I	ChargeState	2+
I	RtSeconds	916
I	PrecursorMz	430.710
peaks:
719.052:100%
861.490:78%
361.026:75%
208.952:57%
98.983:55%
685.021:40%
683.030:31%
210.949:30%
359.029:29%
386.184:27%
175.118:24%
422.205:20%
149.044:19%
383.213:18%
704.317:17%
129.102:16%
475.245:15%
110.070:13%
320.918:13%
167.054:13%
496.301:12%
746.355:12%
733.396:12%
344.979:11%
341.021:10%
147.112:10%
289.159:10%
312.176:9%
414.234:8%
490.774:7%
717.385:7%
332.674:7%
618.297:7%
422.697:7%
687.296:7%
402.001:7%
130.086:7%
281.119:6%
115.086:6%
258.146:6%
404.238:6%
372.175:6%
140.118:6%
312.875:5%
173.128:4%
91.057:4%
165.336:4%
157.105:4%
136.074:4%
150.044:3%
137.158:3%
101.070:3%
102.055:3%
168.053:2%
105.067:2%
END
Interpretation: RGGDWNR
P(correct): 0.90
Other possibilities: none
Modifications: none; Intensity explained: 13%; Bonds covered: 4 of 6; Neutral mass: 859.405 Da
Peak assignments:
y1	175.118
y2	289.159
b4	386.184
precursor-17(2+)	422.205
y3	475.245
y6-17	687.296
y6	704.317

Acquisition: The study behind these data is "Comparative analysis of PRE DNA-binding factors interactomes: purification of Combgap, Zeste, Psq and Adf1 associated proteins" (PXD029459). Derived from Drosophila melanogaster. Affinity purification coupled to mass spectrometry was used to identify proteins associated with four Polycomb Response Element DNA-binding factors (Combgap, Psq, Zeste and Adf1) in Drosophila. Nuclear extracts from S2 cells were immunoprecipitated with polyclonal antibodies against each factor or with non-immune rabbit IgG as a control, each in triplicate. Recorded for this sample: strain: S2 cells; material: nuclear extract; extract: immunoprecipitation eluate. The protein sample was treated with trypsin for digestion. The spectra were recorded on Orbitrap Fusion Lumos.